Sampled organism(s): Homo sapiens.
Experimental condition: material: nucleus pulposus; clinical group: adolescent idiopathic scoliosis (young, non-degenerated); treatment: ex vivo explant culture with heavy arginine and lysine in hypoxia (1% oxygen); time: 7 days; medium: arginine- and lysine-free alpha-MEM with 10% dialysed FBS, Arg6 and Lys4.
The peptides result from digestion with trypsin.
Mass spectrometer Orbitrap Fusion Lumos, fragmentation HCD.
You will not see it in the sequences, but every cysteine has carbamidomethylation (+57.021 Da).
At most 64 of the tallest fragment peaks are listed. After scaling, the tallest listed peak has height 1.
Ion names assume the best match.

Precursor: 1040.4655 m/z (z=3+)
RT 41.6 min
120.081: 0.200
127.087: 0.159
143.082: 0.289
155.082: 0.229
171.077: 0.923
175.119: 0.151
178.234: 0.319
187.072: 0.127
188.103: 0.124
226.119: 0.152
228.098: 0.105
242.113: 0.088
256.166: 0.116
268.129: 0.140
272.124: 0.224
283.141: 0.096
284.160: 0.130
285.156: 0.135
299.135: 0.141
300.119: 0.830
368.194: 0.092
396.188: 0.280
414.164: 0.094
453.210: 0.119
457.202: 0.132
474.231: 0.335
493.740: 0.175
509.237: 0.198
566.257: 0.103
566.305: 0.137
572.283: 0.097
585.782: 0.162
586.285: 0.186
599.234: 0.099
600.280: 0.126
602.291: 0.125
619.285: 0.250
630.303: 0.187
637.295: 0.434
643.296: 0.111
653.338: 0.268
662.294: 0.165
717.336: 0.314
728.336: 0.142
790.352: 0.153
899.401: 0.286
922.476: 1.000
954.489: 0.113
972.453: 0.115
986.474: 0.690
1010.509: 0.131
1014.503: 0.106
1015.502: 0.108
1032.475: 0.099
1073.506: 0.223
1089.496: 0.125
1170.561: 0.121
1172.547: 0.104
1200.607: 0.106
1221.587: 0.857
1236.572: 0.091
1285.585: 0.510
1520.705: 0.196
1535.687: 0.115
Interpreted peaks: 175.119 -> y1 +R; 630.303 -> y6; 717.336 -> y7 +S; 986.474 -> y10 +P(+15.99)GV; 493.740 -> y10++; 1172.547 -> y12 +GE; 1285.585 -> y13 +P(+15.99); 643.296 -> y13++; 155.082 -> b2 +GP; 268.129 -> b3 +P(+15.99); 509.237 -> b6 +GP(+15.99)A; 566.257 -> b7 +G; 637.295 -> b8 +A; 1032.475 -> b12; 1089.496 -> b13 +G; 1236.572 -> b14 +F; 1535.687 -> b17 +QGN; 566.305 -> y6-CH4SO; 653.338 -> y7-CH4SO; 922.476 -> y10-CH4SO; 1221.587 -> y13-CH4SO; 1520.705 -> y16-CH4SO; 619.285 -> b8-H2O; 127.087 -> a2; 242.113 -> int. GP(+15.99)A; 283.141 -> int. GPQ; 299.135 -> int. GP(+15.99)AG; 300.119 -> int. P(+15.99)GE; 396.188 -> int. P(+15.99)GPQ; 414.164 -> int. NP(+15.99)GE; 453.210 -> int. P(+15.99)GPQG; 599.234 -> int. P(+15.99)GEP(+15.99)GE; 600.280 -> int. P(+15.99)GPQGF; 120.081 -> imm F
Assignment: GPP(+15.99)GP(+15.99)AGAP(+15.99)GPQGFQGNP(+15.99)GEP(+15.99)GEP(+15.99)GVSGPM(+15.99)GPR
Confidence: speculative, 20%
Next best: GP(+15.99)P(+15.99)GPAGAP(+15.99)GPQGFQGNP(+15.99)GEP(+15.99)GEP(+15.99)GVSGPM(+15.99)GPR, speculative, 10%; something unlisted, fair, 70%
Localization is not certain.